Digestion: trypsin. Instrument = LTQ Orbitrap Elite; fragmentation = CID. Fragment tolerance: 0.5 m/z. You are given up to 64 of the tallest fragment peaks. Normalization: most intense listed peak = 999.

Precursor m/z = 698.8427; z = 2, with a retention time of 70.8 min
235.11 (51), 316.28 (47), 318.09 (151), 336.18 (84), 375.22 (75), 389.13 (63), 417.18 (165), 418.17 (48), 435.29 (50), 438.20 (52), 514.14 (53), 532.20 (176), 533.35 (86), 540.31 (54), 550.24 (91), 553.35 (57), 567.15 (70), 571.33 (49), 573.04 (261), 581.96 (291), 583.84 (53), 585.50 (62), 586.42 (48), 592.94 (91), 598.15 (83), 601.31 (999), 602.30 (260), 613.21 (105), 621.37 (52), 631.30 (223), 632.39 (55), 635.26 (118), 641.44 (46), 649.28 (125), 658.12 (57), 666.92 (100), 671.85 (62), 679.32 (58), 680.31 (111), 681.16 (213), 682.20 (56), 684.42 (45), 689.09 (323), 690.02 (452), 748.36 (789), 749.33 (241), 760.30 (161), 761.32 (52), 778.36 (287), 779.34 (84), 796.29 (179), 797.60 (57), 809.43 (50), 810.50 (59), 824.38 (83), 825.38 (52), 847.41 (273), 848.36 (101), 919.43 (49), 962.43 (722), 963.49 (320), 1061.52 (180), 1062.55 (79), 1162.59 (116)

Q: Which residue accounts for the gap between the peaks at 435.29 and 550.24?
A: The interval measures 114.95 and matches aspartate (D), residue mass 115.03.

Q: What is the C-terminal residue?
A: R = arginine.

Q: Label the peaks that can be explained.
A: 375.22 (y3 +TVR), 601.31 (y5 +PE), 748.36 (y6 +M[Oxidation]), 847.41 (y7 +V), 962.43 (y8 +D), 1061.52 (y9 +V), 1162.59 (y10 +T), 581.96 (y10^2+), 235.11 (b2 +SF), 336.18 (b3 +T), 435.29 (b4 +V), 550.24 (b5 +D), 649.28 (b6 +V), 796.29 (b7 +M[Oxidation]), 318.09 (b3-18), 417.18 (b4-18), 532.20 (b5-18), 631.30 (b6-18), 778.36 (b7-18), 621.37 (a6), 690.02 (precursor-18^2+), 602.30 (y5 isotope), 632.39 (b6-18 isotope), 749.33 (y6 isotope), 779.34 (b7-18 isotope), 848.36 (y7 isotope), 963.49 (y8 isotope), 1062.55 (y9 isotope)

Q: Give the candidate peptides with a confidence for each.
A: SFTVDVM[Oxidation]PETVR (confident, 99%)